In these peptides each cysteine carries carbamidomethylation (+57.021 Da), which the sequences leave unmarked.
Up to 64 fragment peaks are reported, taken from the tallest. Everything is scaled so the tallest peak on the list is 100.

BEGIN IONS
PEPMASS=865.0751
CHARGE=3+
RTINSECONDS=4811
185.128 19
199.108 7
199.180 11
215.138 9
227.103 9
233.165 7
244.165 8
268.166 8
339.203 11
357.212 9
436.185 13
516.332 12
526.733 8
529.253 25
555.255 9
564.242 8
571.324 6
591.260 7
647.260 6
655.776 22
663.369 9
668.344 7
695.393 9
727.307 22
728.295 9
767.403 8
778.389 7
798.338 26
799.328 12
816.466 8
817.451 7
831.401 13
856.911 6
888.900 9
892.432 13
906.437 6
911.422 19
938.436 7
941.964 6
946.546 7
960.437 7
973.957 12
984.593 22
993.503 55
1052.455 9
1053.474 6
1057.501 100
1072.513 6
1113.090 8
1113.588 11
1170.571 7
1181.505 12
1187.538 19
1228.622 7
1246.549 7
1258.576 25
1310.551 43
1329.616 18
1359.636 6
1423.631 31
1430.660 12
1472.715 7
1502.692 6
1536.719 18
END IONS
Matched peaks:
- y4, 555.255
- y5 +L, 668.344
- y6 +Y, 831.401
- y7 +E, 960.437
- y8 +P, 1057.501
- y8(2+), 529.253
- y9 +I, 1170.571
- b4, 516.332
- b5 +M(+15.99), 663.369
- b6 +D, 778.389
- b7 +N, 892.432
- b8 +C, 1052.455
- b8(2+), 526.733
- b9 +E, 1181.505
- b9(2+), 591.260
- b10 +E, 1310.551
- b10(2+), 655.776
- b11 +L, 1423.631
- b12 +I, 1536.719
- y6-CH4SO, 767.403
- y8-CH4SO, 993.503
- b10-CH4SO, 1246.549
- b10-NH3(2+), 647.260
- b11-CH4SO, 1359.636
- b12-CH4SO, 1472.715
- int PE-CO, 199.108
- int PE, 227.103
Assignment: RVFIM(+15.99)DNCEELIPEYLNFM(+15.99)K [99%]
Molecular formula: C115H177N27O35S3
Monoisotopic mass: 2592.2063 Da
Explained intensity: 53%
Cleavages seen: 13 of 19
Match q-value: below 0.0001
Protein match: Heat shock protein 83 (A0A7M7GKI1)
Residues: 359-378
Organism: Nasonia vitripennis
Observed mass: 2592.203 Da
Order not fixed by the main ion series: R1-I4, N17-K20

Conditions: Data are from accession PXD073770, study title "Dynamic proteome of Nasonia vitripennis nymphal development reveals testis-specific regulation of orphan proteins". The biological material was derived from Nasonia vitripennis. Proteolysis was carried out with trypsin. Run on Q Exactive HF.